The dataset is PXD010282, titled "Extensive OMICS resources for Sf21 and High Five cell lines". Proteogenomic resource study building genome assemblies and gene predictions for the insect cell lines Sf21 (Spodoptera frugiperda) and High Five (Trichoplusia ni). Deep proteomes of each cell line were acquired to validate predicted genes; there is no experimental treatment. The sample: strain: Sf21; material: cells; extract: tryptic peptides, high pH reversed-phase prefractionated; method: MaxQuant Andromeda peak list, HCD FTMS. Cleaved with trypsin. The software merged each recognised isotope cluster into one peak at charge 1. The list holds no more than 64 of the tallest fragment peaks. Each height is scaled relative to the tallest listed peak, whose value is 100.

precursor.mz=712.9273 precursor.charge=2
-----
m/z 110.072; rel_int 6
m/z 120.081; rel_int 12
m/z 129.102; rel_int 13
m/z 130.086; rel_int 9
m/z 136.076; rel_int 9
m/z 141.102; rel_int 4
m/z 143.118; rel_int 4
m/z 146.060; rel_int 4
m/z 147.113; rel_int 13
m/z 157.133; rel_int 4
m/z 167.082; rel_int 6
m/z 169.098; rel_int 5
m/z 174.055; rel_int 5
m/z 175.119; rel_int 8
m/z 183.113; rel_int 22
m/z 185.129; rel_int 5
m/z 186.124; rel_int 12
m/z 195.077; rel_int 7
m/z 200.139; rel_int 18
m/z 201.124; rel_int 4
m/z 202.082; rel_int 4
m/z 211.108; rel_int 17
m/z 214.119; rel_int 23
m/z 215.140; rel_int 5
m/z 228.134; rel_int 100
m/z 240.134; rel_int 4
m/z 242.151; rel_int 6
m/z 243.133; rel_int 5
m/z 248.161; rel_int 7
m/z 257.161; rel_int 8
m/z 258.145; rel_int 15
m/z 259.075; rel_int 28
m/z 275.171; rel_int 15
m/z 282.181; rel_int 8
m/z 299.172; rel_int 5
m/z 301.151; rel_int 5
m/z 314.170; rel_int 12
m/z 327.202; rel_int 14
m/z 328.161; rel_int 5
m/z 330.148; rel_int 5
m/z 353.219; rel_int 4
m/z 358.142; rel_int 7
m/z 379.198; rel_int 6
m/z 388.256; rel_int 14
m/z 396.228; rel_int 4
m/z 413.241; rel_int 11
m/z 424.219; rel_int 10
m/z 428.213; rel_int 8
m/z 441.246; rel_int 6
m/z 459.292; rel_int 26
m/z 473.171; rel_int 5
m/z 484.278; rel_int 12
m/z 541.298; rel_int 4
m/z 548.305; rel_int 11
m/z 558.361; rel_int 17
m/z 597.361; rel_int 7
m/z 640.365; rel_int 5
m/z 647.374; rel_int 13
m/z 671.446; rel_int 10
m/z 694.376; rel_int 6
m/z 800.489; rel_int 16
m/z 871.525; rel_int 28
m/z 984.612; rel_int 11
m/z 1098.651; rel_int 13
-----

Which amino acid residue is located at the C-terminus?
K (lysine).

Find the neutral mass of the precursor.
In daltons, 1423.840, from (m/z − 1.00728) × 2.

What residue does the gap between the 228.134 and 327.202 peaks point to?
Peak-to-peak difference 99.068; matches valine (V), residue mass 99.068.

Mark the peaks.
{"147.113": "y1", "275.171": "y2", "388.256": "y3", "459.292": "y4", "558.361": "y5", "671.446": "y6", "800.489": "y7", "871.525": "y8", "984.612": "y9", "1098.651": "y10", "228.134": "b2", "327.202": "b3", "441.246": "b4", "129.102": "y1-H2O", "130.086": "y1-NH3", "257.161": "y2-H2O", "258.145": "y2-NH3", "647.374": "y12-H2O^2+", "211.108": "b2-NH3", "424.219": "b4-NH3", "200.139": "a2", "157.133": "int LA-CO", "185.129": "int LA", "186.124": "int NV-CO", "214.119": "int NV", "215.140": "int EI-CO", "242.151": "int LQ", "243.133": "int EI", "299.172": "int NLA", "314.170": "int LAE", "328.161": "int NVN", "413.241": "int AEIV", "428.213": "int NLAE"}

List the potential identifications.
LNVNLAEIVALQK 99%